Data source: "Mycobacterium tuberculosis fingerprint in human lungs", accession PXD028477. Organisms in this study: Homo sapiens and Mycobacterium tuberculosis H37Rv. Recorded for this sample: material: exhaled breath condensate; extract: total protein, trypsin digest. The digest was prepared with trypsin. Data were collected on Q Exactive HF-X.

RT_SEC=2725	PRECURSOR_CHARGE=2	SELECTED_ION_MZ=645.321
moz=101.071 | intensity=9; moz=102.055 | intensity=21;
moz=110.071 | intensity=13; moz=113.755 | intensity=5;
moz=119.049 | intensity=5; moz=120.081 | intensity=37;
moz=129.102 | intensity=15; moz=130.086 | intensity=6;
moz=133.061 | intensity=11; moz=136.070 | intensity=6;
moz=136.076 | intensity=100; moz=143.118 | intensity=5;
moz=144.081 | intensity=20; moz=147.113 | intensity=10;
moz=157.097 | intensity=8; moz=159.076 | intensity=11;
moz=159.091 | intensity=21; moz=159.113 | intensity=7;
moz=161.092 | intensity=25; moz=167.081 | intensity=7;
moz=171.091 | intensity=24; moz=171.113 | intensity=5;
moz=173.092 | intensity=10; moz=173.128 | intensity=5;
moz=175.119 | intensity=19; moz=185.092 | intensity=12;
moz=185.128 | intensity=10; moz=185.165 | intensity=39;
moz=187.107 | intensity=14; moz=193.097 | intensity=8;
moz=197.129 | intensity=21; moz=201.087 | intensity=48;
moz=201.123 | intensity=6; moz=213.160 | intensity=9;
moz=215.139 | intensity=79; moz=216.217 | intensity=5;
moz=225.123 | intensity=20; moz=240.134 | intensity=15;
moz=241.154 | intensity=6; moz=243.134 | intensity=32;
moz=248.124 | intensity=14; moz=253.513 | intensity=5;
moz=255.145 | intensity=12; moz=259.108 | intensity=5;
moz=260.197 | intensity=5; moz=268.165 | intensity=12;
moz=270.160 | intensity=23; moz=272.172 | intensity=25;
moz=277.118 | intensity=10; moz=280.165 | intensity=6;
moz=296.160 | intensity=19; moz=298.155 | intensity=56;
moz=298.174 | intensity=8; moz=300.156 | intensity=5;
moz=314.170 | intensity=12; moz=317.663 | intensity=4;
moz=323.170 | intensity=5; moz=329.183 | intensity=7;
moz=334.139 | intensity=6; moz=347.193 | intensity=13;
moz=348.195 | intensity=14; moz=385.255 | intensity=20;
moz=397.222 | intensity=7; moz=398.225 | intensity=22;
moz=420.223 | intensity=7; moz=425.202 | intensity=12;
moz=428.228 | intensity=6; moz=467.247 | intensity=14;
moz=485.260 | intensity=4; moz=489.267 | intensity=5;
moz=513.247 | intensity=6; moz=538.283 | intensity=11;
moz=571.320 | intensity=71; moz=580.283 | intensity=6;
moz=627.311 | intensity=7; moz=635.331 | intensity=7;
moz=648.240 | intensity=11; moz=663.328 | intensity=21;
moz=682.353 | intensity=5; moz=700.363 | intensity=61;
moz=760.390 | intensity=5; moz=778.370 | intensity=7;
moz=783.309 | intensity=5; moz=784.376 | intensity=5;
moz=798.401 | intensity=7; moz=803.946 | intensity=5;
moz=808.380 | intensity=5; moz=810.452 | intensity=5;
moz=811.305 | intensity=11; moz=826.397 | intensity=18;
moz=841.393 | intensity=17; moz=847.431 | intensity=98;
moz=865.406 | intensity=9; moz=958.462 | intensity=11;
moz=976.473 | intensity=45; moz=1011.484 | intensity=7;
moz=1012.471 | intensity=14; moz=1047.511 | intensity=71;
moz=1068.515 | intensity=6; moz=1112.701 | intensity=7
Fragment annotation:
- 175.119: y1 +R
- 272.172: y2 +P
- 385.255: y3 +L
- 571.320: y5 +GE
- 700.363: y6 +E
- 847.431: y7 +F
- 976.473: y8 +E
- 1047.511: y9 +A
- 243.134: b2 +EL
- 314.170: b3 +A
- 255.145: y2-NH3
- 682.353: y6-H2O
- 958.462: y8-H2O
- 225.123: b2-H2O
- 296.160: b3-H2O
- 425.202: b4-H2O
- 102.055: a1
- 215.139: a2
- 173.092: internal-AE-CO
- 185.128: internal-LA
- 201.087: internal-AE
- 259.108: internal-EF-H2O
- 277.118: internal-EF
- 300.156: internal-GEL
- 334.139: internal-FEG
- 120.081: Imm-F
Best match: ELAEFEGELPR
Match probability: 0.99
Modifications: none | Calculated mass: 1288.6299 Da | Backbone bonds with an ion: 8 of 10 | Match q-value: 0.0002 | Protein match: Probable multifunctional mycocerosic acid synthase membrane-associated Mas (mas, I6Y231) | Species: Mycobacterium tuberculosis | Measured neutral mass: 1288.627 Da | Order not shown by the fragments: E1-L2, G7-E8
Looks chimeric with: RNDDM[+15.9949]YLFSPYDVER/3 at m/z 645.96, with b5 648.240, y6 778.370, b6 811.305, y7 865.406, y8 1012.471